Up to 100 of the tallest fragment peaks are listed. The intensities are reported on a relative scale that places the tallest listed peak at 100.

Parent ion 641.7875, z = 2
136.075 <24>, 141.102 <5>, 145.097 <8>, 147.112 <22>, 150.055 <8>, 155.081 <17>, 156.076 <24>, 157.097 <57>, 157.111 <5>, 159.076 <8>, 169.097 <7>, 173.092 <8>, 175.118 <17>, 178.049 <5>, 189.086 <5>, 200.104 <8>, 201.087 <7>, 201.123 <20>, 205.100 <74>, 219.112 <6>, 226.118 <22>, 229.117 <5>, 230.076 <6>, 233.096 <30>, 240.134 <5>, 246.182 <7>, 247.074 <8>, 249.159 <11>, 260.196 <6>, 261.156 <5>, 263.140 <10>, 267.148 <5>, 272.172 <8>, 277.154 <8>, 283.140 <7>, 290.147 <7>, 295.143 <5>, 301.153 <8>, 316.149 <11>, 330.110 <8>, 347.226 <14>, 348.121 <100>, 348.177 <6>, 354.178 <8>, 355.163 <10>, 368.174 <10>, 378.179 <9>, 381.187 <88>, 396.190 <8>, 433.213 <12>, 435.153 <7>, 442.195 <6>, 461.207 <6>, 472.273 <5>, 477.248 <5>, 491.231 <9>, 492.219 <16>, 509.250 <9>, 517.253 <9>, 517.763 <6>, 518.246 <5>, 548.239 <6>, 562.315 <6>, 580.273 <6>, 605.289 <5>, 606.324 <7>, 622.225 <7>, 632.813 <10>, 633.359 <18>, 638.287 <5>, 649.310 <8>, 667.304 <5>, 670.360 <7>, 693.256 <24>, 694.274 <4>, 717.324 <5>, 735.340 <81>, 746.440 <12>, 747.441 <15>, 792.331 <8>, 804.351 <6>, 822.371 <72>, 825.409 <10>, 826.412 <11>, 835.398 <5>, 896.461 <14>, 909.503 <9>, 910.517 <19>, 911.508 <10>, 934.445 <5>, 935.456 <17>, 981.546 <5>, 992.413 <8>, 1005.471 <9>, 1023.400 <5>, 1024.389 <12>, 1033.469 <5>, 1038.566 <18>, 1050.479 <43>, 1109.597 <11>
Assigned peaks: 156.076 is y1 +H, 381.187 is y3 +PQ, 509.250 is y4 +Q, 638.287 is y5 +E, 735.340 is y6 +P, 368.174 is y6^2, 822.371 is y7 +S, 935.456 is y8 +I, 1050.479 is y9 +D, 233.096 is b2 +TM, 348.121 is b3 +D, 461.207 is b4 +I, 548.239 is b5 +S, 491.231 is y4-H2O, 492.219 is y4-NH3, 717.324 is y6-H2O, 330.110 is b3-H2O, 205.100 is a2, 433.213 is a4, 201.123 is int(IS), 226.118 is int(QP), 229.117 is int(DI), 247.074 is int(MD), 316.149 is int(DIS), 354.178 is int(QPQ), 442.195 is int(SPEQ), 580.273 is int(PEQPQ)
Shortlist: {"TMDISPEQPQH": "99%"}
Modifications: none
Calculated monoisotopic mass: 1281.5660 Da
Precursor mass error: -4.3 ppm
Share of listed intensity explained: 50%
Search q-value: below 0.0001
Observed mass: 1281.560 Da
Stretches of unproven order: T1-M2, P9-Q10
Probably co-isolated: ATAGAYIASQTVK [z=2] - 147.112 is y1, 173.092 is b2, 246.182 is y2, 347.226 is y3, 562.315 is y5, 633.359 is y6, 746.440 is y7, 909.503 is y8

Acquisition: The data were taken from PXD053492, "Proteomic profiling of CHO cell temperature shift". Sample from Cricetulus griseus. Enzyme used for proteolysis: trypsin. Fragmentation by HCD; spectra measured on Orbitrap Eclipse.